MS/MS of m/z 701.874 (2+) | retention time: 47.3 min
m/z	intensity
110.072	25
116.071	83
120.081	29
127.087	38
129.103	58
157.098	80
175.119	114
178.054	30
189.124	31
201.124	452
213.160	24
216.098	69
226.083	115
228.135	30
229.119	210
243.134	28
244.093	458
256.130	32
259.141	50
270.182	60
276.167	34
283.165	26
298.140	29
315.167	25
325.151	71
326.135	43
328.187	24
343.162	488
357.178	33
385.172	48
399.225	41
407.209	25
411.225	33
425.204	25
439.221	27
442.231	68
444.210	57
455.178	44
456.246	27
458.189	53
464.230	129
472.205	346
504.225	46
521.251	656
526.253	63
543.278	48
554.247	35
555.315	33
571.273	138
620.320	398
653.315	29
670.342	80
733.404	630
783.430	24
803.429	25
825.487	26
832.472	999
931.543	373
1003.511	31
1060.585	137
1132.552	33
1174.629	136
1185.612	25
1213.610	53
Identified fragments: y1 = 175.12, y2 = 276.17, y3 = 407.21, y4 = 464.23, y5 = 521.25, y6 = 620.32, y7 = 733.40, y8 = 832.47, y9 = 931.54, y10 = 1060.59, y11 = 1174.63, b2 = 229.12, b3 = 343.16, b4 = 472.21, b5 = 571.27, b6 = 670.34, b7 = 783.43, y2-NH3 = 259.14, y5-NH3 = 504.23, b3-H2O = 325.15, b3-NH3 = 326.14, b4-NH3 = 455.18, b5-NH3 = 554.25, b6-NH3 = 653.32, a2 = 201.12, a3 = 315.17, a4 = 444.21, a5 = 543.28, internal VG-CO = 129.10, internal VG = 157.10, internal VL = 213.16, internal NE-CO = 216.10, internal NE-H2O = 226.08, internal IN = 228.14, internal NE = 244.09, internal LVG = 270.18, internal EVV = 328.19, internal INE = 357.18, internal NEVV = 442.23, internal INEV = 456.25
Peptide matches:
* DINEVVLVGGMTR	99%
Modified residues: none; Cleavages seen: 11 of 12; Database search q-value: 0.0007; From protein: Chaperone protein DnaK (dnaK, A0A0S4KWA8); Protein positions: 328-340; Observed mass: 1401.733 Da

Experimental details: Sample from Candidatus Nitrospira inopinata. The proteins were cleaved with trypsin. Instrument: Q Exactive HF, HCD.